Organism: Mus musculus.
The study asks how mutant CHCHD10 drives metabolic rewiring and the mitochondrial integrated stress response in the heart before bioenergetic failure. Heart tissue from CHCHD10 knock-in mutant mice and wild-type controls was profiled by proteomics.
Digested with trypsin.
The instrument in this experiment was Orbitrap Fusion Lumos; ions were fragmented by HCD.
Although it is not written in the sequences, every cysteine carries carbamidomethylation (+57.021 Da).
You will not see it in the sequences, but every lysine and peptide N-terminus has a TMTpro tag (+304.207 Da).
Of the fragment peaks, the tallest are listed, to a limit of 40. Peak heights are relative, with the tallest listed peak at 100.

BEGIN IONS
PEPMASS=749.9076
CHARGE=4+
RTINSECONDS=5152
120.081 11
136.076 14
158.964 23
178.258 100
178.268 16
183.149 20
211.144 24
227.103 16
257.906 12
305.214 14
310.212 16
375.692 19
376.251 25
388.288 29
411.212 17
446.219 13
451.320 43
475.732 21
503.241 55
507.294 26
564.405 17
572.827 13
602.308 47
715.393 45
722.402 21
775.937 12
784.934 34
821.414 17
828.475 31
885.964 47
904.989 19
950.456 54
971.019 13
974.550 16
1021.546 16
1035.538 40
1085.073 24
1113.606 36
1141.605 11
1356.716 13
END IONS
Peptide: AMQDAEVSKSDIGEVILVGGMT(-h2o)R (0.85) / another sequence or form (0.15)
Mods: dehydration on T22 | Molecular formula: C116[13C]14H220N30[15N]4O41S2 | Calculated monoisotopic mass: 2995.5968 Da | Share of listed intensity explained: 56% | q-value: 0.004 | Observed mass: 2995.601 Da
Fragment matches: 446.22: y(4) | 503.24: y(5) | 602.31: y(6) | 715.39: y(7) | 828.48: y(8) | 1113.61: y(11) | 974.55: y(16)(2+) | 376.25: b(1) | 507.29: b(2) | 821.41: b(5) | 950.46: b(6) | 784.93: b(9)(2+) | 885.96: b(11)(2+) | 971.02: b(13)(2+) | 1035.54: b(14)(2+) | 1085.07: b(15)(2+) | 1141.61: b(16)(2+) | 775.94: b(9)-H2O(2+) | 722.40: int. SKSD | 305.21: whole tag